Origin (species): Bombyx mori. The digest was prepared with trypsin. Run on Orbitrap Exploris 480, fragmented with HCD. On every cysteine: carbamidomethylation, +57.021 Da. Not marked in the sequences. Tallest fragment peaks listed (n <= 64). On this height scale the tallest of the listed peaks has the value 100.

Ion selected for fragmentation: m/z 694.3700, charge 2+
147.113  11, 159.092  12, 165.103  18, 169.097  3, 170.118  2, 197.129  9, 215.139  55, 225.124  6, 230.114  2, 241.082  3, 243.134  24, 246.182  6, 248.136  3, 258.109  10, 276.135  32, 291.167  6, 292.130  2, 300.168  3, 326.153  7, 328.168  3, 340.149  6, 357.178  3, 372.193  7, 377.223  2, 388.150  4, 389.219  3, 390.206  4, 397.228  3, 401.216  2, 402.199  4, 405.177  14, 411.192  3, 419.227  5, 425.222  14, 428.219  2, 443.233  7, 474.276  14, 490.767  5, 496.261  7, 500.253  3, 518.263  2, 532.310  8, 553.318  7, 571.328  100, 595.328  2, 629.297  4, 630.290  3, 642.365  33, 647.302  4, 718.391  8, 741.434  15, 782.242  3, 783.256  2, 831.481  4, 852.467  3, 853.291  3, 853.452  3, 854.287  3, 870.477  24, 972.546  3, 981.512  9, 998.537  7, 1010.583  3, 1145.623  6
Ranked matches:
* EIFQEVAPPMVK, 0.99
PTMs: none; Elemental formula: C64H102N14O18S; Explained intensity: 73%; Bond coverage: 10 of 11; From protein: Uncharacterized protein (e96h0303, Q402D2); Residues: 200-211; Protein's organism: Bombyx mori; Residues whose order the peaks leave open: E1-I2
Peak labels:
147.113  11 (y1+), 159.092  12 (?), 165.103  18 (?), 169.097  3 (int AP), 170.118  2 (?), 197.129  9 (?), 215.139  55 (a2+), 225.124  6 (b2-H2O+), 230.114  2 (int QE-CO), 241.082  3 (?), 243.134  24 (b2+), 246.182  6 (y2+), 248.136  3 (?), 258.109  10 (int QE), 276.135  32 (int FQ), 291.167  6 (?), 292.130  2 (?), 300.168  3 (?), 326.153  7 (int PPM), 328.168  3 (int PMV), 340.149  6 (?), 357.178  3 (int QEV), 372.193  7 (b3-H2O+), 377.223  2 (y3+), 388.150  4 (?), 389.219  3 (int IFQ), 390.206  4 (b3+), 397.228  3 (?), 401.216  2 (?), 402.199  4 (?), 405.177  14 (int FQE), 411.192  3 (?), 419.227  5 (?), 425.222  14 (int PPMV), 428.219  2 (?), 443.233  7 (?), 474.276  14 (y4+), 490.767  5 (y9-H2O++), 496.261  7 (?), 500.253  3 (b4-H2O+), 518.263  2 (b4+), 532.310  8 (?), 553.318  7 (?), 571.328  100 (y5+), 595.328  2 (?), 629.297  4 (b5-H2O+), 630.290  3 (?), 642.365  33 (y6+), 647.302  4 (b5+), 718.391  8 (?), 741.434  15 (y7+), 782.242  3 (?), 783.256  2 (?), 831.481  4 (?), 852.467  3 (y8-H2O+), 853.291  3 (?), 853.452  3 (y8-NH3+), 854.287  3 (?), 870.477  24 (y8+), 972.546  3 (?), 981.512  9 (y9-NH3+), 998.537  7 (y9+), 1010.583  3 (?), 1145.623  6 (?)